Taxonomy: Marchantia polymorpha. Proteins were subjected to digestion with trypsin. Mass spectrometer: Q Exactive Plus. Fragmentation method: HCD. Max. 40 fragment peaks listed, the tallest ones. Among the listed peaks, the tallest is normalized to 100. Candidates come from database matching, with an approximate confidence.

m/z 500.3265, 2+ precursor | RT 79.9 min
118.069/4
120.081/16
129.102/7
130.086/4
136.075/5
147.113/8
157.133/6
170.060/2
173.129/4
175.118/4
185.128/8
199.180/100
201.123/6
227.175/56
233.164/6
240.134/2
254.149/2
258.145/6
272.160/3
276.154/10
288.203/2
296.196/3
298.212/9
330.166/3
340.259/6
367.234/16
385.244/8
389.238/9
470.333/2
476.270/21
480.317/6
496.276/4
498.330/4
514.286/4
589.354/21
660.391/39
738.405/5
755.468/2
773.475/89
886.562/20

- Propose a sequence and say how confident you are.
  ILLAISIEK (almost certain)

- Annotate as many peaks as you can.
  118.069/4 unknown
120.081/16 unknown
129.102/7 y1-H2O
130.086/4 y1-NH3
136.075/5 unknown
147.113/8 y1
157.133/6 internal LA-CO
170.060/2 unknown
173.129/4 internal IS-CO
175.118/4 unknown
185.128/8 internal LA
199.180/100 a2
201.123/6 internal IS
227.175/56 b2
233.164/6 unknown
240.134/2 unknown
254.149/2 internal AIS-H2O
258.145/6 y2-H2O
272.160/3 internal AIS
276.154/10 y2
288.203/2 unknown
296.196/3 unknown
298.212/9 internal LLA
330.166/3 internal SIE
340.259/6 b3
367.234/16 unknown
385.244/8 internal LAIS
389.238/9 y3
470.333/2 unknown
476.270/21 y4
480.317/6 unknown
496.276/4 unknown
498.330/4 unknown
514.286/4 unknown
589.354/21 y5
660.391/39 y6
738.405/5 unknown
755.468/2 y7-H2O
773.475/89 y7
886.562/20 y8

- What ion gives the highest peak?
  The peak at m/z 199.180 is a2: the first 2 residues (IL), charge 1+, minus CO.